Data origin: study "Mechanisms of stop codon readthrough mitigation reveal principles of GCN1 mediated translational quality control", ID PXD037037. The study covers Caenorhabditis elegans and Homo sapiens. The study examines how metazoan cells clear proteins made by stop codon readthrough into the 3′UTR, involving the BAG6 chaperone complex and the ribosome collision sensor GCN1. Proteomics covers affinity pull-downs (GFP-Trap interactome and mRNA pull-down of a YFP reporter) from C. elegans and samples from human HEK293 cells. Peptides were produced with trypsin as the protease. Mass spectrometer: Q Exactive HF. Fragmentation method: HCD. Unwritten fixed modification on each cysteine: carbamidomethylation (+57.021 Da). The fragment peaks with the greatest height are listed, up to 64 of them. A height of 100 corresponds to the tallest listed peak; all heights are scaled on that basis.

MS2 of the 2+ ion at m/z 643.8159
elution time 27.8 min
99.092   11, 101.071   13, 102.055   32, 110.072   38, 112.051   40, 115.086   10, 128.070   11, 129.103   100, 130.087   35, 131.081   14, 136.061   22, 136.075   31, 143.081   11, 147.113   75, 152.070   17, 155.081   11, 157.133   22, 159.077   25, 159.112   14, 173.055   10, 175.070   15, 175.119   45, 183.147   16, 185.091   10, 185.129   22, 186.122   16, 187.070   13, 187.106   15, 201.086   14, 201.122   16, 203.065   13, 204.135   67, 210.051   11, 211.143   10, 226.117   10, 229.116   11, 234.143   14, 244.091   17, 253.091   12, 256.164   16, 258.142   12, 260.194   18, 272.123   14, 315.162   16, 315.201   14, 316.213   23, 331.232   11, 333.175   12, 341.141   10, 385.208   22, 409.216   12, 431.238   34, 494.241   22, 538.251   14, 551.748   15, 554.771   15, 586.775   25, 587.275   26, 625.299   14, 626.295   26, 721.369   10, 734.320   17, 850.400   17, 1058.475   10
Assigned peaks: 102.055 imm(E), 110.072 imm(H), 129.103 y1-H2O, 130.087 y1-NH3, 147.113 y1, 157.133 a2, 185.129 b2, 186.122 y2-H2O, 187.106 y2-NH3, 204.135 y2, 315.162 y3-H2O, 333.175 y3, 494.241 y9++, 551.748 y10++, 587.275 y11++, 721.369 y7, 850.400 y8
Candidate: LADHETSSLEGK, probability 99%
Modifications: none | Molecular formula: C53H87N15O22 | Error: +1.7 ppm | Bond coverage: 8 of 11 | Observed mass: 1285.617 Da | Order not shown by the fragments: T6-L9